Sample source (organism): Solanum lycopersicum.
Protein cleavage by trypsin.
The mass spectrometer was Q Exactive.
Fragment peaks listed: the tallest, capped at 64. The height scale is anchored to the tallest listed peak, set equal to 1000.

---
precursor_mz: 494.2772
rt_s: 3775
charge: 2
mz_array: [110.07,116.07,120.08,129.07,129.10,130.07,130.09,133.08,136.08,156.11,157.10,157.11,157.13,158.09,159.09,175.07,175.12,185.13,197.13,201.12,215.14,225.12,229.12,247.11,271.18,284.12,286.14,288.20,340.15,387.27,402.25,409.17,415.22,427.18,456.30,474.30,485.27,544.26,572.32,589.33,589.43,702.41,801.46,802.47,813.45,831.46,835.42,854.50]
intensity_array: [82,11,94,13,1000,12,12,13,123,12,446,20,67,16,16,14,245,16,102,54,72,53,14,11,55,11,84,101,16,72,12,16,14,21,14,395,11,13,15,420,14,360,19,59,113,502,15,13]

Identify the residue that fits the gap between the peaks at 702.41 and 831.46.
Gap: 129.05 | Match: glutamate (E) | Residue mass: 129.04

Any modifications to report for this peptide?
No modifications to list.

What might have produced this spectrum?
GVELDSVLR, 99%

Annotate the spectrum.
129.10 → a2
831.46 → y7
157.10 → b2
589.33 → y5
474.30 → y4
702.41 → y6
175.12 → y1
288.20 → y2
286.14 → b3
387.27 → y3
271.18 → y2-NH3
201.12 → int(VE-CO)
157.11 → y1-H2O
158.09 → y1-NH3
456.30 → y4-H2O
229.12 → int(VE)
485.27 → precursor-H2O(2+)

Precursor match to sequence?
Compared with the calculated m/z (494.2771), the error amounts to +0.2 ppm.

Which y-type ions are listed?
y1, y2, y3, y4, y5, y6 and y7.

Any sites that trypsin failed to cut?
Zero.